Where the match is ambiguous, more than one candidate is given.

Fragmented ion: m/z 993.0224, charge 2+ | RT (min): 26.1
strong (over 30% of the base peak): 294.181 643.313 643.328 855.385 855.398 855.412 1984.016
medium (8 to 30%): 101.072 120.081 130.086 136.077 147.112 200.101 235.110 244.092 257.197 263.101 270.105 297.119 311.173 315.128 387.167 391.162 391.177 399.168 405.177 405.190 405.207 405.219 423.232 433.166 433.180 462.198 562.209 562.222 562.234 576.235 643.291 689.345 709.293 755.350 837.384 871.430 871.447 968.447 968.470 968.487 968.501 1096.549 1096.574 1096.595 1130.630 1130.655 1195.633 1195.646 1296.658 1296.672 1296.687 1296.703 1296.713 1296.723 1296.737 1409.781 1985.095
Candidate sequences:
1. FDQANLTVKLPDGYEFK [99%]
Modifications: none
Chemical formula: C92H137N21O28
Precursor error: +18.2 ppm
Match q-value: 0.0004
Precursor neutral mass: 1984.030 Da
Order not fixed by the main ion series: F1-D2, P11-D12, G13-Y14
Identified fragments: imm Q (101.072), imm F (120.081), y1-NH3 (130.086), imm Y (136.077), y1 (147.112), a2 (235.110), b2 (263.101), internal PDG (270.105), y2 (294.181), internal DQA (315.128), b3 (391.162), y3-H2O (405.219), y3 (423.232), internal PDGY (433.166), b4 (462.198), internal PDGYE (562.209), b5 (576.235), y5 (643.313), b6 (689.345), internal PDGYEF (709.293), y7-H2O (837.384), y7 (855.385), b8-H2O (871.430), y8 (968.470), y9 (1096.574), b10 (1130.630), y10 (1195.633), y11 (1296.687), y12 (1409.781)

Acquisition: Derived from Homo sapiens. Sample details: run type: fraction series; strain: IHW09060; material: HLA-homozygous B lymphoblastoid cells; medium: RPMI with 15% fetal bovine serum and sodium pyruvate; extract: HLA-DQ-bound peptides (SPVL3 antibody affinity eluate); fraction: RP-HPLC fraction 23. Was there a digestion step? No, the peptides were measured without protease treatment. MS/MS acquired on TripleTOF 5600.